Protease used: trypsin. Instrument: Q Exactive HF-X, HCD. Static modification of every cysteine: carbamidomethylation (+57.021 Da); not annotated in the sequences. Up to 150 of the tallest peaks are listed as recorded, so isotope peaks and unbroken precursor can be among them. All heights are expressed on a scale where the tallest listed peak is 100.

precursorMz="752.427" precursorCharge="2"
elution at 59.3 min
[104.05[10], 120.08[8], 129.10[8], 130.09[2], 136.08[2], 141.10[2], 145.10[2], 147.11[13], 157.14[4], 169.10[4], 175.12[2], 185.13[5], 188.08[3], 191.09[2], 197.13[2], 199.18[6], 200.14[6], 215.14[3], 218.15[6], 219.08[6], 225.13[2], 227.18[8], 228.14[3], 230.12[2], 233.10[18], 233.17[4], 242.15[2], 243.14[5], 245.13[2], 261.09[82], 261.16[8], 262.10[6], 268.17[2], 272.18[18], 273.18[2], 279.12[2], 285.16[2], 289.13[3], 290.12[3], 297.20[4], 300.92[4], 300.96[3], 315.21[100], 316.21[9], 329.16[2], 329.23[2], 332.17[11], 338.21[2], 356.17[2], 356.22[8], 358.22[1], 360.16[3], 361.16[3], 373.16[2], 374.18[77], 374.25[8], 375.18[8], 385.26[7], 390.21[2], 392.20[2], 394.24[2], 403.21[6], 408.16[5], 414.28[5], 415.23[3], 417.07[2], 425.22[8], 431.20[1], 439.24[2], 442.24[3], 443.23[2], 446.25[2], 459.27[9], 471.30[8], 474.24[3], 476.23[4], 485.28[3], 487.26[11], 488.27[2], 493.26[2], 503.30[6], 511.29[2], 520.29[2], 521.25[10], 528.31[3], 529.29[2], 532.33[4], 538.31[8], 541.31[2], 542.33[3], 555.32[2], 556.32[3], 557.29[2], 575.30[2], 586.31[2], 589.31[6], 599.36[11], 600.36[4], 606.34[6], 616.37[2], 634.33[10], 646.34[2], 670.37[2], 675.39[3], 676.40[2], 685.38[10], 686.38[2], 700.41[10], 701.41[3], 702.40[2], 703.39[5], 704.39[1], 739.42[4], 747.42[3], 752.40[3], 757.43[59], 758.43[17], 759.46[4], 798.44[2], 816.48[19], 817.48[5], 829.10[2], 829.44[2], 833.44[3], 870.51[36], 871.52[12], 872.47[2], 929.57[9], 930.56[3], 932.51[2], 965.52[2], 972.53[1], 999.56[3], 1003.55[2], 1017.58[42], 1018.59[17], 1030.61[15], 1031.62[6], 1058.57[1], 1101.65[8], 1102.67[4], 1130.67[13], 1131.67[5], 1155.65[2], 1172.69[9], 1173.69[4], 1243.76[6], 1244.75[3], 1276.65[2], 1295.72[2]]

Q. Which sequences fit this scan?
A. MELLFLGTGAGVPAK (99%)

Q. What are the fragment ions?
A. 104.05 -> M immonium, 120.08 -> F immonium, 129.10 -> y1-H2O, 130.09 -> y1-NH3, 141.10 -> int(PA-CO), 147.11 -> y1, 169.10 -> int(PA), 197.13 -> int(VP), 199.18 -> int(LL-CO), 200.14 -> y2-H2O, 215.14 -> int(EL-CO), 218.15 -> y2, 225.13 -> int(EL-H2O), 227.18 -> int(LL), 228.14 -> int(AGV), 230.12 -> int(TGA), 233.10 -> a2, 243.14 -> int(EL), 261.09 -> b2, 262.10 -> b2+i, 268.17 -> int(VPA), 285.16 -> int(GAGV), 297.20 -> y3-H2O, 315.21 -> y3, 316.21 -> y3+i, 338.21 -> int(ELL-H2O), 356.17 -> b3-H2O, 356.22 -> int(ELL), 374.18 -> b3, 374.25 -> int(LLF), 375.18 -> b3+i, 414.28 -> y4, 459.27 -> a4, 471.30 -> y5, 487.26 -> b4, 488.27 -> b4+i, 542.33 -> y6, 599.36 -> y7, 600.36 -> y7+i, 606.34 -> a5, 634.33 -> b5, 700.41 -> y8, 701.41 -> y8+i, 739.42 -> y9-H2O, 747.42 -> b6, 757.43 -> y9, 758.43 -> y9+i, 870.51 -> y10, 871.52 -> y10+i, 1017.58 -> y11, 1018.59 -> y11+i, 1130.67 -> y12, 1131.67 -> y12+i, 1243.76 -> y13
Apparently also in the isolation window: AIM[Oxidation]AATLGNLFIPR, 2+, precursor 752.43. Ions: 175.12 -> y1, 185.13 -> b2, 272.18 -> y2, 332.17 -> b3, 385.26 -> y3, 403.21 -> b4, 474.24 -> b5, 532.33 -> y4, 575.30 -> b6, 759.46 -> y6, 816.48 -> y7, 929.57 -> y8, 972.53 -> b10, 1030.61 -> y9, 1101.65 -> y10, 1172.69 -> y11